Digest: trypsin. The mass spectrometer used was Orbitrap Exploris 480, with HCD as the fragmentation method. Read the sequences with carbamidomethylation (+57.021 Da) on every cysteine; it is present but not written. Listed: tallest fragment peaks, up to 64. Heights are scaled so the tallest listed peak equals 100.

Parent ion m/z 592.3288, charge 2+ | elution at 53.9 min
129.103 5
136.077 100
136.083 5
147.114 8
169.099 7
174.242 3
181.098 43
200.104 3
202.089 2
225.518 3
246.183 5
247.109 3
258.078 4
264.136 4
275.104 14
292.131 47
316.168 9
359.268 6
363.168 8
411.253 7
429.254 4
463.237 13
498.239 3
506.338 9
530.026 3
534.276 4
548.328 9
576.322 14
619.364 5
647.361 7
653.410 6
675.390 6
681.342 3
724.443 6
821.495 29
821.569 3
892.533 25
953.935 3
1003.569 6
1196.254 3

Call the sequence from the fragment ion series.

The precursor at m/z 592.3288 with charge 2+ has a neutral mass of 1182.643 Da.

y ions, from the C-terminus, starting at water plus a proton (19.018):
y1 147.114: +128.096 = K
y2 246.183: +99.069 = V
y3 359.268: +113.085 = L/I
y4 506.338: +147.070 = F
y5 653.410: +147.072 = F
y6 724.443: +71.033 = A
y7 821.495: +97.052 = P
y8 892.533: +71.038 = A
From the last y ion up to MH+: 291.12 = possibly Q + Y

b-ion series, N-terminus onward, starting at 1.007 (a proton):
b2 292.131: +291.124 = possibly Q + Y
b3 363.168: +71.037 = A

From these steps alone: [291.124]APAFFLVK. L stands for leucine or isoleucine, which have the same mass.

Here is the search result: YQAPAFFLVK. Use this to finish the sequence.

Gap 291.124 -> YQ (291.122)
Its calculated mass is 1182.644 Da, and the precursor gives 1182.643.

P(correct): 0.99
Assignments: 129.103 = y1-H2O; 136.077 = immonium Y; 147.114 = y1; 169.099 = int AP; 200.104 = int QA; 246.183 = y2; 264.136 = a2; 275.104 = b2-NH3; 292.131 = b2; 316.168 = int PAF; 359.268 = y3; 363.168 = b3; 411.253 = y7^2; 463.237 = int PAFF; 506.338 = y4; 576.322 = int PAFFL; 653.410 = y5; 675.390 = int PAFFLV; 724.443 = y6; 821.495 = y7; 892.533 = y8; 1003.569 = y9-NH3